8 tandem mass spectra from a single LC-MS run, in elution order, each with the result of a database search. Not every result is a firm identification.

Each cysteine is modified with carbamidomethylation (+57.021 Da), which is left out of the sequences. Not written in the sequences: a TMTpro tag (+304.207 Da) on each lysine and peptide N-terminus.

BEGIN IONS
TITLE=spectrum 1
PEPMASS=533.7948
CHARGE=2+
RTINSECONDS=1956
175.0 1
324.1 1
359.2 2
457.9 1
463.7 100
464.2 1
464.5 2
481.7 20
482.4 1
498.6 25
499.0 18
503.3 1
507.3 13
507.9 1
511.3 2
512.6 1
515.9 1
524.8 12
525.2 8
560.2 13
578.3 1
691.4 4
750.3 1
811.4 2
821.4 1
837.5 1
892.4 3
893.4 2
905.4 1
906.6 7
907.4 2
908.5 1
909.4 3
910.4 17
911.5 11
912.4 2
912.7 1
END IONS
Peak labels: b2 +SD (507.3); b4 +AI (691.4); b6 +SN (892.4); y5 or b3-H2O (560.2); p-H2O^2+ (524.8); b6 13C (893.4)
Best candidate: SDAISNR (prob. 60%)
Measured neutral mass: 1065.575 Da

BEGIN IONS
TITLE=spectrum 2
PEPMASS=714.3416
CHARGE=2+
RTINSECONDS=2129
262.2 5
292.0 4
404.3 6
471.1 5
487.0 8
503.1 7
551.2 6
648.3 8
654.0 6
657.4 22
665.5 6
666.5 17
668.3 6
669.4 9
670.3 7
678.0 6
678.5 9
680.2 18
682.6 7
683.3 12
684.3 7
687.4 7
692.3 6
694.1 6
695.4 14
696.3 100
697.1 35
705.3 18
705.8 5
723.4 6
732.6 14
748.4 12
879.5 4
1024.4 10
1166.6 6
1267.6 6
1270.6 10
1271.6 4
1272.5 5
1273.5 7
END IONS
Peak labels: no ion series assigned
Best candidate: no confident match
Measured neutral mass: 1426.669 Da

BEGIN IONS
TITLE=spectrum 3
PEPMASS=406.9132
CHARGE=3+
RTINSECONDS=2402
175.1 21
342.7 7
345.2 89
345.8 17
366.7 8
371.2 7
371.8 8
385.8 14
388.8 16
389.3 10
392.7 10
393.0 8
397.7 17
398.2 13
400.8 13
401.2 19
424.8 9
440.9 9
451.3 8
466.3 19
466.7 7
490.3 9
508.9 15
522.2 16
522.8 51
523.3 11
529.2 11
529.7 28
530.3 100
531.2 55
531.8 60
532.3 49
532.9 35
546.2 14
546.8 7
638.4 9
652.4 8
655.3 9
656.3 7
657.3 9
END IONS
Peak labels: y1 +R (175.1); y4 +ELL (530.3); b3^2+ +NNR (345.2); b5^2+ +EL (466.3); b6^2+ +L (522.8)
Best candidate: NNRELLR (prob. 90%)
Theoretical neutral mass: 1217.7165 Da
From protein: Glycosyltransferase (KY5_3146, A0A291Q9Q5)
Organism: Streptomyces formicae
Measured neutral mass: 1217.718 Da

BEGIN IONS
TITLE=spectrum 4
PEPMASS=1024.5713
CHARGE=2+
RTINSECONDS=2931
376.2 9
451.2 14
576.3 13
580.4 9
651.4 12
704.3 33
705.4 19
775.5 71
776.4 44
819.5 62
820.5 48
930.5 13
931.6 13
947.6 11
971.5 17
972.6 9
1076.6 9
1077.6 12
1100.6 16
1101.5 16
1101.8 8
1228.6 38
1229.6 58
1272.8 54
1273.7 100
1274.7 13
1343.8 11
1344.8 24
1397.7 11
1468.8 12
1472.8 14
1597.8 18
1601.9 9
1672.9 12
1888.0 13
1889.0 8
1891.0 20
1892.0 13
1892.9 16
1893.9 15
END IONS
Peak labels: no ion series assigned
Best candidate: no confident match
Measured neutral mass: 2047.128 Da

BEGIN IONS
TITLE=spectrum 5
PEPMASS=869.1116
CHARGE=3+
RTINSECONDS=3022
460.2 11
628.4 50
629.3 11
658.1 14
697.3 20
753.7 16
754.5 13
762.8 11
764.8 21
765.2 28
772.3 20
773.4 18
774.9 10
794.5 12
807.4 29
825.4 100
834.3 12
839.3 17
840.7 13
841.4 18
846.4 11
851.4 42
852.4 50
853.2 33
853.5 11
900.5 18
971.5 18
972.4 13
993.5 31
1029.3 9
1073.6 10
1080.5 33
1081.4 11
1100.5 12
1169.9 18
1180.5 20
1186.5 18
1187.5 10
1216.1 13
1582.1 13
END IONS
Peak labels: no ion series assigned
Best candidate: unidentified
Measured neutral mass: 2604.313 Da

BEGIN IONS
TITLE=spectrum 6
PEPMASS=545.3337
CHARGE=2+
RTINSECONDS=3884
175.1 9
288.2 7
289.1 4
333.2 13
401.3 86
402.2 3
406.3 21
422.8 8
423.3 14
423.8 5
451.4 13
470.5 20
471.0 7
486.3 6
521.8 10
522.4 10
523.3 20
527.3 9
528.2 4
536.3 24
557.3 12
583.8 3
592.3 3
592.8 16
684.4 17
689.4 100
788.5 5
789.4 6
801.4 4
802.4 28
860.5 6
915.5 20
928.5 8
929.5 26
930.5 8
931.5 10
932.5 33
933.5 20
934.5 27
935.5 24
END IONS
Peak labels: y1 +R (175.1); y2 +L (288.2); y3 +L (401.3); y6 +PAD (684.4); b1 +T (406.3); b4 +PAD (689.4); b5 +L (802.4); b6 +L (915.5); b2-NH3 (486.3); b3-NH3 (557.3); p-H2O^2+ (536.3); y3 13C (402.2)
Best candidate: TPADLLR (prob. 60%)
Measured neutral mass: 1088.653 Da

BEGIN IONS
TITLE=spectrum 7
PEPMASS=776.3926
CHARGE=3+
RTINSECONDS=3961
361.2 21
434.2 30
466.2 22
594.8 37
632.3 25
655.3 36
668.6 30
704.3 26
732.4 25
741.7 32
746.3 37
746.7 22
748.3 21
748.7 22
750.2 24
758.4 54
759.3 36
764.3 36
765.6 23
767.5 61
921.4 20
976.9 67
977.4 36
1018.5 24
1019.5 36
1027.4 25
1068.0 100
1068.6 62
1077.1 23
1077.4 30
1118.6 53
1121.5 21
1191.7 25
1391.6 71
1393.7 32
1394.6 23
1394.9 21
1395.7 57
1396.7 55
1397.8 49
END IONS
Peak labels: no ion series assigned
Best candidate: unknown
Measured neutral mass: 2326.156 Da

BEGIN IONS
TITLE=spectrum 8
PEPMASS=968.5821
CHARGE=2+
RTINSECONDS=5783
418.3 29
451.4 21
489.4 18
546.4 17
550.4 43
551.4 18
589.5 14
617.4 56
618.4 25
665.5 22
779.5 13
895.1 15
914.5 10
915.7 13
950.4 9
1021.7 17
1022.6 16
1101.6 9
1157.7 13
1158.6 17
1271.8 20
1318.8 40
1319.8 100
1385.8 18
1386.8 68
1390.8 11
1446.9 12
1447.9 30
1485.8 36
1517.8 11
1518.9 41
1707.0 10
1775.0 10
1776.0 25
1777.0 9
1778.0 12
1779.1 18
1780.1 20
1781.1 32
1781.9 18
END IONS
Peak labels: no ion series assigned
Best candidate: none found
Measured neutral mass: 1935.150 Da

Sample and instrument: organism=Streptomyces formicae. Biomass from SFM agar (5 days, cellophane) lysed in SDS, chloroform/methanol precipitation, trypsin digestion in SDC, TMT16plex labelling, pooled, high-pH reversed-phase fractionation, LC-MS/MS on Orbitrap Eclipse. The protease used was trypsin. How were the spectra acquired? On Orbitrap Eclipse, using CID. MS2 resolution: low (0.5 m/z tolerance).